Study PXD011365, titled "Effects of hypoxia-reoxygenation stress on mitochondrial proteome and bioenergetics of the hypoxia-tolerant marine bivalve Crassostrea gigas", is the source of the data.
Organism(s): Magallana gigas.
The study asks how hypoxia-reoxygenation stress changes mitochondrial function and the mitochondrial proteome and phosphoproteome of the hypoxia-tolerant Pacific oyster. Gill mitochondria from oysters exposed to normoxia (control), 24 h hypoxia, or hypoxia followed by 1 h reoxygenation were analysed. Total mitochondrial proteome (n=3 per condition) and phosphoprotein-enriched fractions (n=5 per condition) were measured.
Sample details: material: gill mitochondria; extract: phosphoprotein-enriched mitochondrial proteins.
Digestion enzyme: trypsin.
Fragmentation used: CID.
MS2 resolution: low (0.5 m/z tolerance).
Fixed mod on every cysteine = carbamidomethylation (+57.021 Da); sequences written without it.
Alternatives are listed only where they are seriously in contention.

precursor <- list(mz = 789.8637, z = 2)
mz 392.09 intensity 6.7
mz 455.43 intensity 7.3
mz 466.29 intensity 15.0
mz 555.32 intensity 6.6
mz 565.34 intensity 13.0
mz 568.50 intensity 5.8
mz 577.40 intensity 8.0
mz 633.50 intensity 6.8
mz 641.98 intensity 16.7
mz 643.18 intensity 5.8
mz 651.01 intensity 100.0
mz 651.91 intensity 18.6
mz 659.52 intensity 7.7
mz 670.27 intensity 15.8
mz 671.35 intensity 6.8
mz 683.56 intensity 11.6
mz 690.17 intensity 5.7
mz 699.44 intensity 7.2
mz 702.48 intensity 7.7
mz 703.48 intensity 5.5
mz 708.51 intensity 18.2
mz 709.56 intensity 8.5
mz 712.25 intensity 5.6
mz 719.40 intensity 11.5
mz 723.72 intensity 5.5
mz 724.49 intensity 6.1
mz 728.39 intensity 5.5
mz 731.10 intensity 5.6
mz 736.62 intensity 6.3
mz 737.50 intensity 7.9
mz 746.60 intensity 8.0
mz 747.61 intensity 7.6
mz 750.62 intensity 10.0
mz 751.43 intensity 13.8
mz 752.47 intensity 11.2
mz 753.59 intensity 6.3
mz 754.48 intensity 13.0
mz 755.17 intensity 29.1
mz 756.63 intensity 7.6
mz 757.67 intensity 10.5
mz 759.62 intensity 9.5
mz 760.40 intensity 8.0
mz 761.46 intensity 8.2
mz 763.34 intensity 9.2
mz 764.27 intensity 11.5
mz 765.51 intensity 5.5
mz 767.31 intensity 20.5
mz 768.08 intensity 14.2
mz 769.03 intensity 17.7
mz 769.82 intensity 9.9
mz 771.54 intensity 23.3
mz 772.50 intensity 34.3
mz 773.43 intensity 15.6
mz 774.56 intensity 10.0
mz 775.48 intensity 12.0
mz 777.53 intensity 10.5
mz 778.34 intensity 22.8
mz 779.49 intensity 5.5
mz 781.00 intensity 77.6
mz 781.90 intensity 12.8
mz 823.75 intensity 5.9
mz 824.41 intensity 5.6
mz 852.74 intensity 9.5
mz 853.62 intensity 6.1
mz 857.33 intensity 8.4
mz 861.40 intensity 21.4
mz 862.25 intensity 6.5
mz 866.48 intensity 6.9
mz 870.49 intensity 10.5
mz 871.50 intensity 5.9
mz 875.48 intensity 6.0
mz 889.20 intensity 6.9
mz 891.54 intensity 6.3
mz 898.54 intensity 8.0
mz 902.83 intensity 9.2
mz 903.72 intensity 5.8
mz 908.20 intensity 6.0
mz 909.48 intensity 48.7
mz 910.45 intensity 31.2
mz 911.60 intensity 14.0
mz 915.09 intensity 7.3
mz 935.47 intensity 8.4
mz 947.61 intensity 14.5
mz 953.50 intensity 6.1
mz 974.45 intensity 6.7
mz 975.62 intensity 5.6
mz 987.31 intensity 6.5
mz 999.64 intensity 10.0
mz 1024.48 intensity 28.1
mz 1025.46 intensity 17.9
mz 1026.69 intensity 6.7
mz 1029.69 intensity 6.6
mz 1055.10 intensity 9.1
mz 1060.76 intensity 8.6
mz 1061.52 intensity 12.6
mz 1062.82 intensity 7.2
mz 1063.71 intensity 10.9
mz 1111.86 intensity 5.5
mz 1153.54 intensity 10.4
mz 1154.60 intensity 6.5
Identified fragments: y10²⁺ 651.01 | parent-H2O²⁺ 781.00 | y7 909.48 | y7 M+1 910.45 | y8 1024.48 | y11²⁺ 708.51 | y8 M+1 1025.46 | b5 670.27 | y3 466.29 | y5 751.43 | y4 565.34 | y9 1153.54 | b5 M+1 671.35 | b4 555.32 | y9 M+1 1154.60 | y7-H2O 891.54
Proposed peptide: YDFEDGTWVYKR
ID confidence: very high, 99%
Formula: C74H99N17O22
Theoretical neutral mass: 1577.7151 Da
Mass error: -1.4 ppm
Share of listed intensity explained: 34%
Bonds covered: 8 of 11
Protein match: ferroxidase (A0A8W8I1J6)
Location: 131-142
Protein's organism: Magallana gigas
Neutral mass: 1577.713 Da